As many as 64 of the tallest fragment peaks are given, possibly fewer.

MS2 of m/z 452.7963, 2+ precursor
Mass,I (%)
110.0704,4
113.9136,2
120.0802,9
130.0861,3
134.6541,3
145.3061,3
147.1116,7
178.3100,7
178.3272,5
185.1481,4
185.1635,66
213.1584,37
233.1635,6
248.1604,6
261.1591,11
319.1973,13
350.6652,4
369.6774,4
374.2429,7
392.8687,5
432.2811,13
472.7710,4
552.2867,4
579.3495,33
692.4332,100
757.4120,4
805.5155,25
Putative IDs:
#1 VLIFIATK (secure)
Calculated monoisotopic mass: 903.5793 Da
Bond coverage: 7 of 7
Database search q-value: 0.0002
Precursor neutral mass: 903.578 Da
Stretches of unproven order: none
Peak identities: 147.1116 y1; 248.1604 y2; 319.1973 y3; 432.2811 y4; 579.3495 y5; 692.4332 y6; 805.5155 y7; 213.1584 b2; 130.0861 y1-NH3; 185.1635 a2; 233.1635 IF-CO internal; 261.1591 IF internal; 374.2429 LIF internal; 120.0802 F immonium

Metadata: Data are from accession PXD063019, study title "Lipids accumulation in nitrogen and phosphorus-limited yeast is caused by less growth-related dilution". Organisms in this study: Yarrowia lipolytica and Rhodotorula toruloides. Sample details: strain: IFO0880; material: cells; method: label-free data-dependent acquisition, Orbitrap Fusion Lumos. The protein sample was treated with trypsin for digestion. Fragmented by HCD.